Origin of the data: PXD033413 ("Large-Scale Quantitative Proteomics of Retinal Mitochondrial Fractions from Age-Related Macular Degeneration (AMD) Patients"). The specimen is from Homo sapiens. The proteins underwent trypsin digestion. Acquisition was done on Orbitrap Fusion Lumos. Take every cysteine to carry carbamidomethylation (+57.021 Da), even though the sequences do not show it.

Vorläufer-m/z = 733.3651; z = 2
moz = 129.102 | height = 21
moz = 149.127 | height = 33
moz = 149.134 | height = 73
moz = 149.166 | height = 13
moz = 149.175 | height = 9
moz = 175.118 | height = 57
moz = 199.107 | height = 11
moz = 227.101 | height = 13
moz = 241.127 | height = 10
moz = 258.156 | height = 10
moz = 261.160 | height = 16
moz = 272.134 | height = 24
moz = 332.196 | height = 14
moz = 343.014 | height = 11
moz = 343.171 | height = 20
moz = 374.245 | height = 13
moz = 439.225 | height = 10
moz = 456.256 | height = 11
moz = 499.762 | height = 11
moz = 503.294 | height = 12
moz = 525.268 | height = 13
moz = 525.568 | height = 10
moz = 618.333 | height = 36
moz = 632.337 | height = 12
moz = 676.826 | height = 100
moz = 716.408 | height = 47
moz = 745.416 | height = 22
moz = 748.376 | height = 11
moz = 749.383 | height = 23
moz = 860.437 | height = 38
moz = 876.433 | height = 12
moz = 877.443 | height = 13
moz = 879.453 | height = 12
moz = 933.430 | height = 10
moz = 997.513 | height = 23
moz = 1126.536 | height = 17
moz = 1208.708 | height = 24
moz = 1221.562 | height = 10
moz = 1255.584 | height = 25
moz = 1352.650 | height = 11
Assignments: 175.118 y1, 503.294 y4, 632.337 y5, 745.416 y6, 860.437 y7, 997.513 y8, 1126.536 y9, 1255.584 y10, 1352.650 y11, 676.826 y11 2+
Matches:
* IPEEHDLESQIR - firm
Mods: none; Precursor error: -3.6 ppm; Backbone bonds with an ion: 9 of 11; Protein match: Regulatory-associated protein of mTOR (RPTOR, Q8N122); Residues: 974-985; Taxon: Homo sapiens; Observed mass: 1464.716 Da; Order not fixed by the main ion series: S9-I11